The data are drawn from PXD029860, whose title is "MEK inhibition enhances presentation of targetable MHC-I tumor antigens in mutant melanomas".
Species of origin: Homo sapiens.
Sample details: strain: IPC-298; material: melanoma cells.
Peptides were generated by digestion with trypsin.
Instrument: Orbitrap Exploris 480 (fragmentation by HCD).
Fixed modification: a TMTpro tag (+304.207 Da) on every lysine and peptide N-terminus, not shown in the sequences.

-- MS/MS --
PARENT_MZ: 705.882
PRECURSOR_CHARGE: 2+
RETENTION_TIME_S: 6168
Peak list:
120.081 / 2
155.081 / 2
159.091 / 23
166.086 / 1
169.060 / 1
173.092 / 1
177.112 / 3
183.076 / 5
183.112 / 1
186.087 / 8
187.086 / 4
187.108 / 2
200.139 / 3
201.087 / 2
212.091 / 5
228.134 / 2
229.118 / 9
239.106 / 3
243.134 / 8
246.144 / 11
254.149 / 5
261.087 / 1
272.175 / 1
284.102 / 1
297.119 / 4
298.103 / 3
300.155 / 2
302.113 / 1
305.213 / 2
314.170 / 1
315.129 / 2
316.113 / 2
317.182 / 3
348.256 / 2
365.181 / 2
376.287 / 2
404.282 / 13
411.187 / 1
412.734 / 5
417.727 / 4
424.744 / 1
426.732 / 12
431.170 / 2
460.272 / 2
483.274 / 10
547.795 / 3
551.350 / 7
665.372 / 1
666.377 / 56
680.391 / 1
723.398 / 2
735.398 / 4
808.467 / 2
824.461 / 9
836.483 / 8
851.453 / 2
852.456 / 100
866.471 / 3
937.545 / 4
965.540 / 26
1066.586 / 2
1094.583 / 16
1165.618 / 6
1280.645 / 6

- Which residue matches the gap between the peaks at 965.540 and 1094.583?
  With a residue mass of 129.043, glutamate (E) matches the gap of 129.043.

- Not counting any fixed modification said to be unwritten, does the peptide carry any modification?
  No.

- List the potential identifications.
  VFDWIEANL [99%]

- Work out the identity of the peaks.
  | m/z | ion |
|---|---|
| 246.144 | y2+ |
| 317.182 | y3+ |
| 404.282 | b1+ |
| 551.350 | b2+ |
| 666.377 | b3+ |
| 852.456 | b4+ |
| 965.540 | b5+ |
| 1094.583 | b6+ |
| 1165.618 | b7+ |
| 228.134 | y2-H2O+ |
| 229.118 | y2-NH3+ |
| 300.155 | y3-NH3+ |
| 376.287 | a1+ |
| 824.461 | a4+ |
| 937.545 | a5+ |
| 1066.586 | a6+ |
| 173.092 | int EA-CO |
| 183.076 | int EA-H2O |
| 186.087 | int AN |
| 201.087 | int EA |
| 243.134 | int IE |
| 297.119 | int EAN-H2O |
| 302.113 | int DW |
| 314.170 | int IEA |
| 315.129 | int EAN |
| 120.081 | imm F |
| 159.091 | imm W |
| 305.213 | whole tag |

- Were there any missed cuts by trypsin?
  Zero.

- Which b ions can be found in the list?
  b1, b2, b3, b4, b5, b6 and b7.

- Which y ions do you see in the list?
  y2 and y3.